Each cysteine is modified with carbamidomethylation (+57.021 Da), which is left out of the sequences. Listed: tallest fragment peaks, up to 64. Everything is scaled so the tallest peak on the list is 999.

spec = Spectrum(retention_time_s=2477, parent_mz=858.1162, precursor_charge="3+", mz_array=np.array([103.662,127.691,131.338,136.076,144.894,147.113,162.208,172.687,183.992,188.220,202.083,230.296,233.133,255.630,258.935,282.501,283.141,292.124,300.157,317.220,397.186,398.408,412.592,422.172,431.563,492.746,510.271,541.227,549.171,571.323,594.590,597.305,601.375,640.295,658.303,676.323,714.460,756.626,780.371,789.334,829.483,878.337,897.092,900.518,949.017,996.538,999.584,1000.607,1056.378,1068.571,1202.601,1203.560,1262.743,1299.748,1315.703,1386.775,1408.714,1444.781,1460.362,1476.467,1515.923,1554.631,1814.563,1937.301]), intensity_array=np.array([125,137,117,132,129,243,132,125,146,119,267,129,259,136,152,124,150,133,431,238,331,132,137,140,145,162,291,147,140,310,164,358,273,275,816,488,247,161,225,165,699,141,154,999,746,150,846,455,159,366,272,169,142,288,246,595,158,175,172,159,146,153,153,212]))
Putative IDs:
#1 GTSTETVPNANISGGSVVADLNGLAVK selected as M+1 55%
#2 GTSTETVPN[Deamidated]ANISGGSVVADLNGLAVK 20%
#3 GTSTETVPNAN[Deamidated]ISGGSVVADLNGLAVK 10%
What each peak is (top candidate): 900.518 y9+, 999.584 y10+, 658.303 b7-H2O+, 829.483 y8+, 1386.775 y15+, 676.323 b7+, 300.157 int ADL, 597.305 int PNANIS, 397.186 int PNAN, 510.271 int PNANI, 1299.748 y14+, 601.375 y6+, 202.083 int SGG, 714.460 y7+, 147.113 y1+, 317.220 y3+, 283.141 int PNA

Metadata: Sample origin: Homo sapiens. The protease here was trypsin. Precursors were fragmented using HCD.